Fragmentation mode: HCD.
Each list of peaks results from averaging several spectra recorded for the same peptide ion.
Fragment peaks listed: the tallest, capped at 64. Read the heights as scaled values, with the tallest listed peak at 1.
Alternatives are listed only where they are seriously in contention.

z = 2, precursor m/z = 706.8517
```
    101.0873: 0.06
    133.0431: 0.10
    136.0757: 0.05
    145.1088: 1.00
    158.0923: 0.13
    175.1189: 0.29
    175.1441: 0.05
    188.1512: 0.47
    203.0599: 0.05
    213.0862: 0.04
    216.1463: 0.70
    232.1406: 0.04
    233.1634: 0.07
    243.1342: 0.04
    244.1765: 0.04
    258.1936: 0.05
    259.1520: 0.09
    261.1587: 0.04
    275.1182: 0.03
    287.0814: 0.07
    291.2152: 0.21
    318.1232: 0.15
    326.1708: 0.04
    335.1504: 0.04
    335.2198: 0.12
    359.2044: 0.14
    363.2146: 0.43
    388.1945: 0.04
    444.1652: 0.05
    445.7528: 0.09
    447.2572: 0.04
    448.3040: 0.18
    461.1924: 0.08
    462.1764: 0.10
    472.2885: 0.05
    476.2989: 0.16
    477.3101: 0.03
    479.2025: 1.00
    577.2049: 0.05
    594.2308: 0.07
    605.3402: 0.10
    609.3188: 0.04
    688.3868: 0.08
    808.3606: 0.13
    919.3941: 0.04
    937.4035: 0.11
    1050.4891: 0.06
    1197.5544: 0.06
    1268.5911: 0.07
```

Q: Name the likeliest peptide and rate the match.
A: {"(+144.10)-AFLETLDGSC(+57.02)R": "99%"}

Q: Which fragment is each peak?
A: 133.0431: imm. C(cam), 145.1088: whole tag, 158.0923: y1-NH3, 175.1189: y1, 188.1512: a1, 216.1463: b1, 233.1634: FL-CO internal, 243.1342: LE internal, 261.1587: FL internal, 318.1232: y2-NH3, 335.1504: y2, 335.2198: a2, 363.2146: b2, 448.3040: a3, 461.1924: y4-H2O, 462.1764: y4-NH3, 476.2989: b3, 477.3101: b3 isotope, 479.2025: y4, 577.2049: y5-NH3, 594.2308: y5, 605.3402: b4, 808.3606: y7, 919.3941: y8-H2O, 937.4035: y8, 1050.4891: y9, 1197.5544: y10

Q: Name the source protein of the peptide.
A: Porphobilinogen deaminase, chloroplastic (HEMC, Q43316), residues 307 to 317.

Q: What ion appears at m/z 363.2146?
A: You are looking at b2 at m/z 363.2146, which corresponds to the first 2 residues (AF), charge 1+.

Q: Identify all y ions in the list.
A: y1, y2, y4, y5, y7, y8, y9 and y10.